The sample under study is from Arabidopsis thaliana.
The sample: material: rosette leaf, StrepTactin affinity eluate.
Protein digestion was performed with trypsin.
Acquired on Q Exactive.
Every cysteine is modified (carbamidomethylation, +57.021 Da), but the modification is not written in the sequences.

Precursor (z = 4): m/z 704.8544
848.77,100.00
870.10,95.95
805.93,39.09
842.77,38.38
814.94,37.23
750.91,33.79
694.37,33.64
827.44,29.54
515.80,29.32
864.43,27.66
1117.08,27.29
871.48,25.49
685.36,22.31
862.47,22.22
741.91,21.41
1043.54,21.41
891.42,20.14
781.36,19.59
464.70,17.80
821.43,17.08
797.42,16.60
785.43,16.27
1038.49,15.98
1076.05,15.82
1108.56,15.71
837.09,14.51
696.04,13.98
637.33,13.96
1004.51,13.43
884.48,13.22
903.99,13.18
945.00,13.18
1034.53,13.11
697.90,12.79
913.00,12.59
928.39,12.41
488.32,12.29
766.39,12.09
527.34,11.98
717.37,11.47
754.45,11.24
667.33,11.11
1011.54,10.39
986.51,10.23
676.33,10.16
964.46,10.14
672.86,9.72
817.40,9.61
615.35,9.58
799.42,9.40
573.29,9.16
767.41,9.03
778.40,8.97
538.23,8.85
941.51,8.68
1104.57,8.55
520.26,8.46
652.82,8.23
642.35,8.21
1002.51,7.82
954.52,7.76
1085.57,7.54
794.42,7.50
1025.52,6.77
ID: no peptide assigned
Precursor neutral mass: 2815.388 Da